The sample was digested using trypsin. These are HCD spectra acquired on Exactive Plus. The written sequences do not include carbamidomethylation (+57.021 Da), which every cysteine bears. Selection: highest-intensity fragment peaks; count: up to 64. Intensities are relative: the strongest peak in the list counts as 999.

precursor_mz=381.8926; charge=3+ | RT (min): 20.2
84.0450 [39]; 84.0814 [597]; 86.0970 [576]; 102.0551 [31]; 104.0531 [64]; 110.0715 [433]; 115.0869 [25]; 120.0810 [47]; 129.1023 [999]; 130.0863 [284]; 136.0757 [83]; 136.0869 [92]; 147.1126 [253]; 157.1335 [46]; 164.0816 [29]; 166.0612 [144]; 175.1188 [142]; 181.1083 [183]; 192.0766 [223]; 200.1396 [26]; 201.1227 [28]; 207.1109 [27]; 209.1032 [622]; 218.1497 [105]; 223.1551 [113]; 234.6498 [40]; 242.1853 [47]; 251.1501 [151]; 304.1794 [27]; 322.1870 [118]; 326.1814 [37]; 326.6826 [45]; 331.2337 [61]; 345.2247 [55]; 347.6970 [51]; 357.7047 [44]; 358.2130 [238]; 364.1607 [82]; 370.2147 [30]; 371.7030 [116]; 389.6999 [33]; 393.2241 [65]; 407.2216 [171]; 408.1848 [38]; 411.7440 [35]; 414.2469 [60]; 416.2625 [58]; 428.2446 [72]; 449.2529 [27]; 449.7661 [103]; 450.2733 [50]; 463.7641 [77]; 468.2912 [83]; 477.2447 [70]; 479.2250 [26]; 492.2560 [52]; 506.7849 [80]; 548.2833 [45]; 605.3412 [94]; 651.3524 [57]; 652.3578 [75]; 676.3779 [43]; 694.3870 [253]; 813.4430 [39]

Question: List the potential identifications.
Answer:
- AHLKPEHIAK (confidence 0.99)

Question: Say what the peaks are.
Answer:
147.1126 → y1
218.1497 → y2
331.2337 → y3
468.2912 → y4
234.6498 → y4(2+)
694.3870 → y6
347.6970 → y6(2+)
411.7440 → y7(2+)
358.2130 → y9(3+)
209.1032 → b2
322.1870 → b3
676.3779 → b6
813.4430 → b7
407.2216 → b7(2+)
463.7641 → b8(2+)
129.1023 → y1-18
130.0863 → y1-17
200.1396 → y2-18
201.1227 → y2-17
304.1794 → b3-18
181.1083 → a2
223.1551 → internal HL-28
242.1853 → internal LK
251.1501 → internal HL
364.1607 → internal PEH
477.2447 → internal PEHI
492.2560 → internal KPEH
548.2833 → internal PEHIA
84.0450 → immonium E-18
84.0814 → immonium K-17
86.0970 → immonium L/I
102.0551 → immonium E
110.0715 → immonium H